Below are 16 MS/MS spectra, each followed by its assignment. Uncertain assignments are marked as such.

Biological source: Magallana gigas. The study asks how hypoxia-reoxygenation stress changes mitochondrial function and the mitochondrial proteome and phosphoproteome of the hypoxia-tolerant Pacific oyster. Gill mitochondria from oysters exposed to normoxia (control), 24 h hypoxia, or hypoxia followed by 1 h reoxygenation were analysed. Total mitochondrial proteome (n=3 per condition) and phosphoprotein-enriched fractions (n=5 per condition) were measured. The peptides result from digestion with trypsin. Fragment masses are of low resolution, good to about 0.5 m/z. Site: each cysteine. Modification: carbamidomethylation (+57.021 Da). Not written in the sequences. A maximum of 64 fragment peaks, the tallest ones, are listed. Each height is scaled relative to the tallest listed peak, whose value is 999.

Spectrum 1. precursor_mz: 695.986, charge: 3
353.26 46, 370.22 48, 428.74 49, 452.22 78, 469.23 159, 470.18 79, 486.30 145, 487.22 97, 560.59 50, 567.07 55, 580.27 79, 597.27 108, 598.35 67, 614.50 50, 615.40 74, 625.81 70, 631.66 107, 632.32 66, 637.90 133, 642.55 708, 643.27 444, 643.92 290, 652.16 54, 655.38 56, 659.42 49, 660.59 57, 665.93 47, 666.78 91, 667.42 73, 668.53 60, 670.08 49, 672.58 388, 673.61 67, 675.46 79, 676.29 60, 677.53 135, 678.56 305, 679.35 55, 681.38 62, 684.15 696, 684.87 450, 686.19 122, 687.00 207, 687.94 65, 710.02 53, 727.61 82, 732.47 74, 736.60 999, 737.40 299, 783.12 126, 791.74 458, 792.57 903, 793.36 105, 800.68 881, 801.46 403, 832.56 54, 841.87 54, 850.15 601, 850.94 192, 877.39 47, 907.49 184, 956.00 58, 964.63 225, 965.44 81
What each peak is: 642.55 is y12^2 | 736.60 is y14^2 | 800.68 is y15^2 | 850.15 is y16^2 | 907.49 is y17^2 | 964.63 is y18^2 | 643.27 is y18^3 | 486.30 is b5 | 615.40 is b6 | 469.23 is b5-NH3 | 597.27 is b6-H2O | 672.58 is y19^3 or b13^2
Proposed peptide: ASNNVQ[Deamidated]STPNSENHVGNSTK [very low, 25%] / ASNNVQSTPNSENHVGN[Deamidated]STK [very low, 20%] / ASNNVQSTPN[Deamidated]SENHVGNSTK [very low, 15%] / ASNNVQSTPNSEN[Deamidated]HVGNSTK [very low, 10%] / none of these [very low, 30%]
Too few site-determining ions to place the modification firmly.

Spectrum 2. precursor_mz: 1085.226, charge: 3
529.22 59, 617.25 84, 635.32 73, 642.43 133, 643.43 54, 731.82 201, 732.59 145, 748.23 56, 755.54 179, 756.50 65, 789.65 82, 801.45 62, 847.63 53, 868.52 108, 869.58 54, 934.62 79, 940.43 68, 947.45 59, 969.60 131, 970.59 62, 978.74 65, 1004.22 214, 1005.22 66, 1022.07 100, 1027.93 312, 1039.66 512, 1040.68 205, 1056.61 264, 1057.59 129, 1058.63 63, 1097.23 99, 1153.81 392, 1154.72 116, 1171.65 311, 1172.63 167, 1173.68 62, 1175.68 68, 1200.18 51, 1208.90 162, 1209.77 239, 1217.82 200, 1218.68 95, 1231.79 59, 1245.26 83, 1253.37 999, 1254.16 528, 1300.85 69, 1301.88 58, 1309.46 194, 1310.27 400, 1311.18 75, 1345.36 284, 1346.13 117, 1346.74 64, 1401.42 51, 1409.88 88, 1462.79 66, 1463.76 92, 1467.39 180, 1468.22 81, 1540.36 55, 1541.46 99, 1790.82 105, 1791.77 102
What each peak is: 529.22 is y4 | 642.43 is y5 | 755.54 is y6 | 868.52 is y7 | 969.60 is y8 | 1056.61 is y9 | 1171.65 is y10 | 1462.79 is y12 | 1004.22 is y17^2 | 1039.66 is y18^2 | 1097.23 is y19^2 | 1153.81 is y20^2 | 1217.82 is y21^2 | 1253.37 is y22^2 | 1345.36 is y24^2 | 1409.88 is y25^2 | 940.43 is y25^3 | 1467.39 is y26^2 | 978.74 is y26^3 | 1027.93 is y27^3 | 635.32 is b6 | 748.23 is b7 | 947.45 is b9 | 1175.68 is b11 | 1790.82 is b17 | 1300.85 is y23-H2O^2 | 617.25 is b6-H2O | 801.45 is b8-H2O | 731.82 is y19^3 or y12^2 | 643.43 is y5 13C | 756.50 is y6 13C | 869.58 is y7 13C | 970.59 is y8 13C | 1057.59 is y9 13C | 1172.63 is y10 13C | 1791.77 is b17 13C
Proposed peptide: TAFDEAIAQLDAGKEDDYKDSTLILQLLR selected as M+1 [fairly high, 90%]
Order not fixed by the main ion series: T1-A2, G13-D17, Y18-K19, Q26-R29

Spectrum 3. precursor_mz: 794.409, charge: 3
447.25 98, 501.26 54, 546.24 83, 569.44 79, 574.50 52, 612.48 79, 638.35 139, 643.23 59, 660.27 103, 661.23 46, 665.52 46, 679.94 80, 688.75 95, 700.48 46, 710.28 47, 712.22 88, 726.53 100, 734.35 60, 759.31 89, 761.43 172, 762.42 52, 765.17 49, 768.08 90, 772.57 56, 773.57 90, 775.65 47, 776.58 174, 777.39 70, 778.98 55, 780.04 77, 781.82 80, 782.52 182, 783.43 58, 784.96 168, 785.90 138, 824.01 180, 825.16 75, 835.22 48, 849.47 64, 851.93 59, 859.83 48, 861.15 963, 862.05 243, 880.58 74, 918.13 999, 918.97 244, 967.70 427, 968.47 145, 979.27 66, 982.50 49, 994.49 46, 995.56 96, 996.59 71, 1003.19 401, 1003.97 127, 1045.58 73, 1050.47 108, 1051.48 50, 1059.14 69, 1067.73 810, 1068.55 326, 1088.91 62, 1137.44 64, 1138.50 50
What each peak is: 501.26 is y4 | 726.53 is y12^2 | 861.15 is y15^2 | 918.13 is y16^2 | 967.70 is y17^2 | 1003.19 is y18^2 | 1067.73 is y19^2 | 712.22 is y19^3 | 761.43 is y20^3 | 447.25 is b4 | 546.24 is b5 | 660.27 is b6 | 768.08 is y13-H2O^2 | 661.23 is b6 13C
Proposed peptide: VFEAVNPATGFNVEIKYPQEK selected as M+1 [fairly high, 85%] / none of these [very low, 15%]
Order not fixed by the main ion series: P7-T9, G10-Y17, P18-K21

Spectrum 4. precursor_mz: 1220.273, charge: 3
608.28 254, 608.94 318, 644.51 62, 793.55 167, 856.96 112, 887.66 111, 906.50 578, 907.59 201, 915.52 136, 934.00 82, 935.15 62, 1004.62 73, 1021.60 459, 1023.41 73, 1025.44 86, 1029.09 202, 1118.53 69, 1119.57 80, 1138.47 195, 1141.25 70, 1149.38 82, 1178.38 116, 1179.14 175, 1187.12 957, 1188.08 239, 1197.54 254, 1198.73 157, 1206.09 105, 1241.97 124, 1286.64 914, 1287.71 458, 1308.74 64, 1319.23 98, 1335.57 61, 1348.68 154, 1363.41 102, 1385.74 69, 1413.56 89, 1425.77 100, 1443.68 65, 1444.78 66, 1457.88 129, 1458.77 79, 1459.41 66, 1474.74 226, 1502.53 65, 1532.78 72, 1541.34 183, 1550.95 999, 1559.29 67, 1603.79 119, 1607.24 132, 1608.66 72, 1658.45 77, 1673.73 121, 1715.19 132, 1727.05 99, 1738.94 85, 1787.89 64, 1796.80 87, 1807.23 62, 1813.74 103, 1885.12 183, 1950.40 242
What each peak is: 793.55 is y7 | 906.50 is y8 | 1021.60 is y9 | 1118.53 is y10 | 1286.64 is y12 | 1385.74 is y13 | 1029.09 is y20^2 | 1607.24 is y30^2 | 1119.57 is b10 | 1474.74 is b13 | 1673.73 is b15 | 1187.12 is b22^2 | 1608.66 is b30^2 | 1197.54 is y11-H2O | 1425.77 is y14-NH3 | 1541.34 is y29-H2O^2 | 907.59 is y8 13C | 1198.73 is y11-H2O 13C | 1287.71 is y12 13C
Proposed peptide: LFDAIPSPYDNQIQAENANN[Deamidated]GVAPPDLSYVVLGR [low, 55%] / LFDAIPSPYDNQIQAEN[Deamidated]ANNGVAPPDLSYVVLGR [very low, 15%] / LFDAIPSPYDNQIQAENAN[Deamidated]NGVAPPDLSYVVLGR [very low, 15%] / none of these [very low, 15%]
Too few site-determining ions to place the modification firmly.

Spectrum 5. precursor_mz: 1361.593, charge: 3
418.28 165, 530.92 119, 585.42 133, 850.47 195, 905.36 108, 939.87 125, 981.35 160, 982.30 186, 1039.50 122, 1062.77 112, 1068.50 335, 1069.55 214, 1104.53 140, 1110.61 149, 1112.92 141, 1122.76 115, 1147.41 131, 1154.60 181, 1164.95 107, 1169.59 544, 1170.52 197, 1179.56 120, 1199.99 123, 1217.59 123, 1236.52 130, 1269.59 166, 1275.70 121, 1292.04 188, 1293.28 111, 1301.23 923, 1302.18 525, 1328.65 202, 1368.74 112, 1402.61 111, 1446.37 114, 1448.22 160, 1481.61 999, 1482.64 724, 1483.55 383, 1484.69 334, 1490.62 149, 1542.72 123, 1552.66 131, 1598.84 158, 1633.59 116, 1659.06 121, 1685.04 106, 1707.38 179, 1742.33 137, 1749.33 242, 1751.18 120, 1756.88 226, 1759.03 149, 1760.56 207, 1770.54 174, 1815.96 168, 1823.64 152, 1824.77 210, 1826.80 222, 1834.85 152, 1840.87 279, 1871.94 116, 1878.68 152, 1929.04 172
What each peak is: 418.28 is y4 | 850.47 is y8 | 981.35 is y9 | 1068.50 is y10 | 1169.59 is y11 | 1481.61 is y14 | 1199.99 is y23^2 | 1749.33 is y33^2 | 585.42 is b5 | 1039.50 is b9 | 1154.60 is b10 | 1269.59 is b11 | 1368.74 is b12 | 1826.80 is b17 | 1179.56 is b22^2 | 1236.52 is b23^2 | 1301.23 is b24^2 | 1448.22 is b27-H2O^2 | 1069.55 is y10 13C | 1170.52 is y11 13C | 1482.64 is y14 13C
Proposed peptide: KVEVEPEEVDDVDNSAASDLTDNEPSQTSMTDSEPSSK selected as M+1 [medium, 75%] / KVEVEPEEVDDVDNSAASDLTDNEPSQ[Deamidated]TSMTDSEPSSK [very low, 10%] / none of these [very low, 15%]
Deamidation and a 13C precursor both add about 1 Da.

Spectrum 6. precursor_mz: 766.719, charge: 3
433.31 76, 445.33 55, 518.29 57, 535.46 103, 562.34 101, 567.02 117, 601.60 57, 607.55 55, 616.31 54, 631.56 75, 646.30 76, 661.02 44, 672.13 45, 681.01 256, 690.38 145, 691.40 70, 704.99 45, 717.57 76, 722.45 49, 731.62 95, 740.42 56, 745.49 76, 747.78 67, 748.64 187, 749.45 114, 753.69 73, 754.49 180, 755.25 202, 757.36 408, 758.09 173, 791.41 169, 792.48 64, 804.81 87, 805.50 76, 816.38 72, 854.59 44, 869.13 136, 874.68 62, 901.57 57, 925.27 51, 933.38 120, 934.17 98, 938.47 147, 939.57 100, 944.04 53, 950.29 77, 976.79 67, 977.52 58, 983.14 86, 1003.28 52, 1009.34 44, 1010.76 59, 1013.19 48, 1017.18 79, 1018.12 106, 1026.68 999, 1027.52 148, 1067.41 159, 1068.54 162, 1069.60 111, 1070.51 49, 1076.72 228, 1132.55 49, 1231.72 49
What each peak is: 433.31 is y4 | 562.34 is y5 | 690.38 is y6 | 791.41 is y7 | 938.47 is y8 | 983.14 is y17^2 | 1026.68 is y18^2 | 805.50 is b7 | 1132.55 is b10 | 567.02 is b10^2 | 1231.72 is b11 | 616.31 is b11^2 | 681.01 is b12^2 | 754.49 is b13^2 | 804.81 is b14^2 | 869.13 is b15^2 | 933.38 is b16^2 | 1076.72 is b19^2 | 518.29 is b5-H2O | 691.40 is y6 13C | 792.48 is y7 13C
Proposed peptide: FVSSN[Deamidated]RLPMVVEFTQESAQK [medium, 80%] / none of these [very low, 20%]

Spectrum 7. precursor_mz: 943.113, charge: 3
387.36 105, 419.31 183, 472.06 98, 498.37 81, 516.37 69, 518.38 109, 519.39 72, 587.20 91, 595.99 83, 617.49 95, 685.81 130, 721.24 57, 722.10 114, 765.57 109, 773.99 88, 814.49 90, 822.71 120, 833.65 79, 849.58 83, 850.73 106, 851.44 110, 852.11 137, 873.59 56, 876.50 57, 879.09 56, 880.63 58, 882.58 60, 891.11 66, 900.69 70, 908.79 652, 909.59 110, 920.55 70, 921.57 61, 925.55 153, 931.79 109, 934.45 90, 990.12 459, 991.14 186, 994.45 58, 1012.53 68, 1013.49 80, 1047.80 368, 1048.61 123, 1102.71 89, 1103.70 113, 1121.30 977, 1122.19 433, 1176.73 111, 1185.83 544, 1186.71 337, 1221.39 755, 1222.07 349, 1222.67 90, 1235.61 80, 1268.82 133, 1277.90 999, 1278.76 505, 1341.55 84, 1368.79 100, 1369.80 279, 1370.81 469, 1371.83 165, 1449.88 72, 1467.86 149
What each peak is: 617.49 is y5 | 595.99 is y10^2 | 765.57 is y13^2 | 822.71 is y14^2 | 850.73 is y15^2 | 908.79 is y16^2 | 990.12 is y17^2 | 1047.80 is y18^2 | 1121.30 is y19^2 | 1185.83 is y20^2 | 1221.39 is y21^2 | 1277.90 is y22^2 | 852.11 is y22^3 | 387.36 is b3 | 587.20 is b5 | 849.58 is b7 | 1012.53 is b8 | 925.55 is y8-NH3 | 1176.73 is y20-H2O^2 | 1268.82 is y22-H2O^2 | 994.45 is b8-H2O | 934.45 is b16-H2O^2
Proposed peptide: CILAEFDYN[Deamidated]GNPLETFPIDQGKER [low, 55%] / CILAEFDYNGN[Deamidated]PLETFPIDQGKER [very low, 30%] / none of these [very low, 15%]
Too few site-determining ions to place the modification firmly.

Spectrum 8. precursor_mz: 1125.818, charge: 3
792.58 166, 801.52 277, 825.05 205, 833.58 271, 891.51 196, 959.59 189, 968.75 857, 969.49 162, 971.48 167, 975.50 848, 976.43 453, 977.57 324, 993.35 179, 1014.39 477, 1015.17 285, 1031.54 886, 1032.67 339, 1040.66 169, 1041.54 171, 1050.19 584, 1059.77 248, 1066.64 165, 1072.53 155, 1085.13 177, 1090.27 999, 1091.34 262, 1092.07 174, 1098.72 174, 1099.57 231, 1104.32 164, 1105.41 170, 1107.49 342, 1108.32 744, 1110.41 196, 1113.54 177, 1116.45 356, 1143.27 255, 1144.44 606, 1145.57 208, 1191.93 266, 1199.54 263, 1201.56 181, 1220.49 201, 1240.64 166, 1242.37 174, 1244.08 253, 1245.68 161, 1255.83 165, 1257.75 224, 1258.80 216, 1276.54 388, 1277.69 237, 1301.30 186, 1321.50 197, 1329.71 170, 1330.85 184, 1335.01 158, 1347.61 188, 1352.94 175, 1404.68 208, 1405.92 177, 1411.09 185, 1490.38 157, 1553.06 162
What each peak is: 975.50 is y8 | 833.58 is y14^2 | 1014.39 is y17^2 | 1050.19 is y18^2 | 1143.27 is y19^2 | 1199.54 is y20^2 | 1090.27 is b9 | 1276.54 is b10 | 1347.61 is b11 | 1072.53 is b9-H2O | 976.43 is y8 13C | 1091.34 is b9 13C | 1277.69 is b10 13C
Proposed peptide: DGVYTDYYIWASCDPNTNTYPNNWMSVK selected as M+1 [very low, 35%] / DGVYTDYYIWASCDPNTNTYPNN[Deamidated]WMSVK [very low, 10%] / DGVYTDYYIWASCDPNTNTYPN[Deamidated]NWMSVK [very low, 5%] / none of these [low, 50%]

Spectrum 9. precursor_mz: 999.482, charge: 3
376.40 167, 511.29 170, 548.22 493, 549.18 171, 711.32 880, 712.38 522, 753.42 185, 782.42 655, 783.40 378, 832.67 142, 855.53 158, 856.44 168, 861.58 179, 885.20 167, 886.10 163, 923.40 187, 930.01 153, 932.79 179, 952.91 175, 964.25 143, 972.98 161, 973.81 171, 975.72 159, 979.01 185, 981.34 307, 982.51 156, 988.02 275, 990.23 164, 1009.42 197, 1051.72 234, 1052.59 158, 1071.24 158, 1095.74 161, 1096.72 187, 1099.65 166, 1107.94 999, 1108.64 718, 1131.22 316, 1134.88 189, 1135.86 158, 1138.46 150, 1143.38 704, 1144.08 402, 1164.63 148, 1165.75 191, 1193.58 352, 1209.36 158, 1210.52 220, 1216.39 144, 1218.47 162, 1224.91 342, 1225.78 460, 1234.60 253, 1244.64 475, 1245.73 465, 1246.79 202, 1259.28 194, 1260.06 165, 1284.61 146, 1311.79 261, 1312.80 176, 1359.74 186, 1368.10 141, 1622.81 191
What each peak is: 376.40 is y3 | 548.22 is y5 | 711.32 is y6 | 782.42 is y7 | 1009.42 is y9 | 1138.46 is y10 | 1209.36 is y11 | 972.98 is y17^2 | 1071.24 is y19^2 | 511.29 is b5 | 856.44 is b8 | 1165.75 is b11 | 930.01 is b17^2 | 1051.72 is b19^2 | 1107.94 is b20^2 | 1143.38 is b21^2 | 1224.91 is b22^2 | 1368.10 is b25^2 | 1234.60 is y22-H2O^2 | 1216.39 is b22-H2O^2 | 1244.64 is b23-H2O^2 | 549.18 is y5 13C | 712.38 is y6 13C | 783.40 is y7 13C
Proposed peptide: QIGIVSQ[Deamidated]EPVLFDCSIAENIAYGDNSR [low, 50%] / Q[Deamidated]IGIVSQEPVLFDCSIAENIAYGDNSR [very low, 35%]
Too few site-determining ions to place the modification firmly.

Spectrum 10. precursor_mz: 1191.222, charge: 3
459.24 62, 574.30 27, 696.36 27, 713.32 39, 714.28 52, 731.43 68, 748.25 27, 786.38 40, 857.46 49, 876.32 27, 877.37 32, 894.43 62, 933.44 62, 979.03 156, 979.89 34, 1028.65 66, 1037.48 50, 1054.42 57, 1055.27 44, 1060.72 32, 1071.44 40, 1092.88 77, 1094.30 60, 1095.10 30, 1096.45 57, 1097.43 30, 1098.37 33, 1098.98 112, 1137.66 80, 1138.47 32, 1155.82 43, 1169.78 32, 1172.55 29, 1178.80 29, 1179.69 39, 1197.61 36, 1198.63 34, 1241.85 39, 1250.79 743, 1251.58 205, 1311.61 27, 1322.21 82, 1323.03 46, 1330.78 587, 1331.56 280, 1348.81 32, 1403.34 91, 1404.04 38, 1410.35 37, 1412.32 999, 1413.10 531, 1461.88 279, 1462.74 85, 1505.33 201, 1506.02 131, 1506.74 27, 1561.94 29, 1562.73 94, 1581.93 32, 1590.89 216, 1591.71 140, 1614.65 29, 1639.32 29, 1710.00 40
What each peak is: 459.24 is y3 | 574.30 is y4 | 786.38 is y6 | 933.44 is y7 | 1096.45 is y8 | 1197.61 is y9 | 857.46 is y14^2 | 979.03 is y17^2 | 1028.65 is y18^2 | 1094.30 is y19^2 | 1137.66 is y20^2 | 1250.79 is y22^2 | 1330.78 is y23^2 | 1412.32 is y24^2 | 1461.88 is y25^2 | 1505.33 is y26^2 | 1590.89 is y28^2 | 1098.98 is y29^3 | 748.25 is b7 | 1071.44 is b9 | 1614.65 is b14 | 1179.69 is y9-H2O | 1403.34 is y24-H2O^2 | 731.43 is b7-NH3 | 894.43 is b8-NH3 | 1054.42 is b9-NH3 | 1055.27 is b9-NH3 13C | 1097.43 is y8 13C | 1198.63 is y9 13C
Proposed peptide: YNLGNSVYCPESMVGSVNSAMLTYFLVDHFR selected as M+1 [fairly high, 90%]
Order not fixed by the main ion series: Y1-N2, G4-N5, P10-E11, G15-V17, N18-L22, L26-V27, H29-R31

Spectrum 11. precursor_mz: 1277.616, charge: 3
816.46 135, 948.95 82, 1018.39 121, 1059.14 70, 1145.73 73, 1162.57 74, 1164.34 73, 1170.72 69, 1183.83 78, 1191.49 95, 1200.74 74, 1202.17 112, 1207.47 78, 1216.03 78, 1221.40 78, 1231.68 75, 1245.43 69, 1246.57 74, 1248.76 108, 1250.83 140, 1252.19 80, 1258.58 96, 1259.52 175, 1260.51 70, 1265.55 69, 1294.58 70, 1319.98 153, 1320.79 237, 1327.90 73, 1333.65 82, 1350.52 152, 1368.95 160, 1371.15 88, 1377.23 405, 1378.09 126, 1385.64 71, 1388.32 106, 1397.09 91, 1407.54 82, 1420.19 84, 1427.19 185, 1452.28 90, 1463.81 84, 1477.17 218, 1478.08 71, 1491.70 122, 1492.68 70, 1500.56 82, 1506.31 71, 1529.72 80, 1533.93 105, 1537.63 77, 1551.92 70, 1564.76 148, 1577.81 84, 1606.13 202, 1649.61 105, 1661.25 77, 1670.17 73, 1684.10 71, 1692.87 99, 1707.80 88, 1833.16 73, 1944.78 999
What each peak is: 816.46 is y7 | 1018.39 is y9 | 1491.70 is y13 | 1319.98 is y24^2 | 1377.23 is y25^2 | 1477.17 is y27^2 | 1533.93 is y28^2 | 1606.13 is y30^2 | 1649.61 is y31^2 | 1692.87 is y32^2 | 1191.49 is b12 | 948.95 is b19^2 | 1350.52 is b26^2 | 1385.64 is b14-H2O | 1529.72 is b16-H2O | 1492.68 is y13 13C
Proposed peptide: NIFASSGSLTVNPDGSVHILAEEACELSDLDVNEAR selected as M+1 [fairly high, 85%] / none of these [very low, 15%]
Order not fixed by the main ion series: N1-A4, G7-S8, T10-V11, P13-I19, L20-E23, A24-E26, S28-D29, L30-R36

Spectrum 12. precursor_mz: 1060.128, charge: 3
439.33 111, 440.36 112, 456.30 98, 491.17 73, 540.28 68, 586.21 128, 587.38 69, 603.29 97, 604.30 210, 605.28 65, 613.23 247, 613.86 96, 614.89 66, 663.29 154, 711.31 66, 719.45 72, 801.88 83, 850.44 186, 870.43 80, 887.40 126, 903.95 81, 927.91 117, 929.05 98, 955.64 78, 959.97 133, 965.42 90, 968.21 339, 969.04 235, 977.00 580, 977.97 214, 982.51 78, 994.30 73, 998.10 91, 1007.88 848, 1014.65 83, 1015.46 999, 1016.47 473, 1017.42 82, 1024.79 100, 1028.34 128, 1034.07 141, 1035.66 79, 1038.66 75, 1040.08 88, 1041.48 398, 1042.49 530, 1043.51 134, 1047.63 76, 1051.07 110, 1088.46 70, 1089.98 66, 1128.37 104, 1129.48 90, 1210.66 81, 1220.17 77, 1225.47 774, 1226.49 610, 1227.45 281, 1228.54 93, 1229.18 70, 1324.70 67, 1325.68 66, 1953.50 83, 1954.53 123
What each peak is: 887.40 is y7 | 613.86 is y10^2 | 663.29 is y11^2 | 801.88 is y13^2 | 850.44 is b7 | 965.42 is b8 | 1128.37 is b9 | 1220.17 is b20^2 | 959.97 is y16-H2O^2 | 604.30 is b5-H2O | 719.45 is b6-H2O | 1225.47 is b10-NH3 | 870.43 is b14^2 or y7-NH3 | 977.00 is b16^2 or y24^3
Proposed peptide: YSQKDDLDYNGYNYNVPLQ[Deamidated]M[Oxidation]YDNNSK [low, 40%] / YSQKDDLDYNGYNYN[Deamidated]VPLQM[Oxidation]YDNNSK [very low, 25%] / YSQKDDLDYN[Deamidated]GYNYNVPLQM[Oxidation]YDNNSK [very low, 10%] / YSQKDDLDYNGYNYNVPLQM[Oxidation]YDNNSK selected as M+1 [very low, 5%] / none of these [very low, 20%]

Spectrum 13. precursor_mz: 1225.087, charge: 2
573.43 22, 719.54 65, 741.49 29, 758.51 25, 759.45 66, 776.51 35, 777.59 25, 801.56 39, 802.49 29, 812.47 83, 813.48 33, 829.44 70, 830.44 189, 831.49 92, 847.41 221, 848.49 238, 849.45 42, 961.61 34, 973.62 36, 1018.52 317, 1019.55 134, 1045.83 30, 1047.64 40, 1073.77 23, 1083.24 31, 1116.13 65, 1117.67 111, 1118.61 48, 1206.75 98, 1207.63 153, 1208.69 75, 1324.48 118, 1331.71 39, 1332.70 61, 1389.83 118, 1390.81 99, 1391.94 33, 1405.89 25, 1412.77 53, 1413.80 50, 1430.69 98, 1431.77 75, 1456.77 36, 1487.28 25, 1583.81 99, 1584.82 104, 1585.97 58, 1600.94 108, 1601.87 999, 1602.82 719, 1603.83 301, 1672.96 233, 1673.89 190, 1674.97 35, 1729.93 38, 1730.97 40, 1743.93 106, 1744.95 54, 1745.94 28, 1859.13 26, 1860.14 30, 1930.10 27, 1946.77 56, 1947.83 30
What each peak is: 719.54 is y7 | 848.49 is y8 | 961.61 is y9 | 1018.52 is y10 | 1117.67 is y11 | 1332.70 is y13 | 1389.83 is y14 | 1601.87 is y16 | 801.56 is y16^2 | 1672.96 is y17 | 1743.93 is y18 | 1859.13 is y19 | 973.62 is y20^2 | 776.51 is b8 | 847.41 is b9 | 1331.71 is b14 | 1430.69 is b15 | 1600.94 is b17 | 1729.93 is b18 | 573.43 is b6-NH3 | 758.51 is b8-H2O | 759.45 is b8-NH3 | 829.44 is b9-H2O | 1412.77 is b15-H2O | 830.44 is b9-NH3 or y8-H2O | 1583.81 is b17-NH3 or y16-H2O | 849.45 is y8 13C | 1019.55 is y10 13C | 1118.61 is y11 13C | 1390.81 is y14 13C | 1431.77 is b15 13C | 1602.82 is y16 13C | 1673.89 is y17 13C | 1730.97 is b18 13C | 1744.95 is y18 13C | 1860.14 is y19 13C
Proposed peptide: GNIAFSDAAPDGSQVGIENNTSGVK selected as M+1 [high, 98%]
Order not fixed by the main ion series: G1-F5, P10-D11, S13-Q14, N19-K25

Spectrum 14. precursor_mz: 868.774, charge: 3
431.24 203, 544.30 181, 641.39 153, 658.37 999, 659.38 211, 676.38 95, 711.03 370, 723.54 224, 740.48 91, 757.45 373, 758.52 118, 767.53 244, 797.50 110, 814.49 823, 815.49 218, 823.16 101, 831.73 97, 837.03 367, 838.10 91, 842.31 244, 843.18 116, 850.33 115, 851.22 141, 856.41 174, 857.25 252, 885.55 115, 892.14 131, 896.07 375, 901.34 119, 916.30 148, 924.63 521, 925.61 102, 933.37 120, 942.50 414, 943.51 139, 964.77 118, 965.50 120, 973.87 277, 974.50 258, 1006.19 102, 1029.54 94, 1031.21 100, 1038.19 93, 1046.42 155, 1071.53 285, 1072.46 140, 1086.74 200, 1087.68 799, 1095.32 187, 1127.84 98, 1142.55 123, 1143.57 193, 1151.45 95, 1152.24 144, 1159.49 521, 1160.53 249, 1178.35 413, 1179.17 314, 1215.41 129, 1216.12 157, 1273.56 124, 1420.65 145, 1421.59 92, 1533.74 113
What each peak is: 431.24 is y3 | 544.30 is y4 | 658.37 is y5 | 757.45 is y6 | 814.49 is y7 | 885.55 is y8 | 942.50 is y9 | 1071.53 is y10 | 723.54 is y13^2 | 1152.24 is y20^2 | 676.38 is b6 | 933.37 is b8 | 1046.42 is b9 | 1159.49 is b10 | 1273.56 is b11 | 1420.65 is b12 | 711.03 is b12^2 | 1533.74 is b13 | 767.53 is b13^2 | 896.07 is b16^2 | 924.63 is b17^2 | 1031.21 is b19^2 | 1087.68 is b20^2 | 892.14 is y16-H2O^2 | 1086.74 is y19-H2O^2 | 1029.54 is y18-H2O^2 or b9-NH3 | 1142.55 is b10-NH3 or b21-H2O^2 | 659.38 is y5 13C | 758.52 is y6 13C | 815.49 is y7 13C | 943.51 is y9 13C | 1072.46 is y10 13C | 1160.53 is b10 13C | 1421.59 is b12 13C
Proposed peptide: N[Deamidated]GEINFQELINFIEGAGVNLQQR [medium, 80%] / NGEIN[Deamidated]FQELINFIEGAGVNLQQR [very low, 10%]
Too few site-determining ions to place the modification firmly.

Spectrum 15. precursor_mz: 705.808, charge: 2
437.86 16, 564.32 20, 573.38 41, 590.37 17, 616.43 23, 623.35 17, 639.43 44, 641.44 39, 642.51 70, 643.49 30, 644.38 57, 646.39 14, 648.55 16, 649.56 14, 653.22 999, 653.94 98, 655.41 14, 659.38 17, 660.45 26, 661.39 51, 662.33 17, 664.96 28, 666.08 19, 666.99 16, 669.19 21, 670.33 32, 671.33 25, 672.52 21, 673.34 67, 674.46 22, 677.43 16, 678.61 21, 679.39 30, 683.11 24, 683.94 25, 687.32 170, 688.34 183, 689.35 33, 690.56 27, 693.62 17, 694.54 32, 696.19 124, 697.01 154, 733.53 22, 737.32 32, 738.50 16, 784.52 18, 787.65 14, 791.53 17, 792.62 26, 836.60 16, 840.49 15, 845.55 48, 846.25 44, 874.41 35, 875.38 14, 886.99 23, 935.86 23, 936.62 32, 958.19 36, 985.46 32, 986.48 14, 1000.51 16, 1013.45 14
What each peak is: 737.32 is y5 | 874.41 is y6 | 673.34 is b6 | 696.19 is prec-H2O^2 | 674.46 is b6 13C | 738.50 is y5 13C | 875.38 is y6 13C
Proposed peptide: YTTGLHNCCQR selected as M+1 [low, 45%] / none of these [low, 55%]

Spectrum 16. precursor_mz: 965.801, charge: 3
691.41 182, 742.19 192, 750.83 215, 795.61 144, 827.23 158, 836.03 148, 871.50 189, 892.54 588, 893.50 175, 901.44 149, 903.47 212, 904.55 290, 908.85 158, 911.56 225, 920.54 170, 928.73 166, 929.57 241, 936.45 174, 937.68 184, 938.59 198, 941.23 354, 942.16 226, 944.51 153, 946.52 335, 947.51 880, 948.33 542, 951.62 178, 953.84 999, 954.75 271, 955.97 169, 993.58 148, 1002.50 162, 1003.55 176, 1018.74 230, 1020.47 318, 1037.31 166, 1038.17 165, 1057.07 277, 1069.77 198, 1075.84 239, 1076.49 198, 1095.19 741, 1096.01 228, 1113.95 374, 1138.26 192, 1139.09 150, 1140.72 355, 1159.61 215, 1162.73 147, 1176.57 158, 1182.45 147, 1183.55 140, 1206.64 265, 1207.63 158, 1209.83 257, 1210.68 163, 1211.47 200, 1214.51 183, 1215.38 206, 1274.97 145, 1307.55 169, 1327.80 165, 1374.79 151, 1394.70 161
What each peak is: 691.41 is y6 | 892.54 is y8 | 1020.47 is y9 | 1206.64 is y10 | 1307.55 is y11 | 1394.70 is y12 | 750.83 is b13^2 | 1209.83 is b21^2 | 1003.55 is y9-NH3 | 1374.79 is b24^2 or y24-H2O^2 | 893.50 is y8 13C | 1207.63 is y10 13C
Proposed peptide: QLEAMKEQLETQASTWQSNLTDSQK selected as M+1 [fairly high, 85%] / none of these [very low, 15%]
Order not fixed by the main ion series: Q1-A13, S18-N19, L20-T21, D22-K25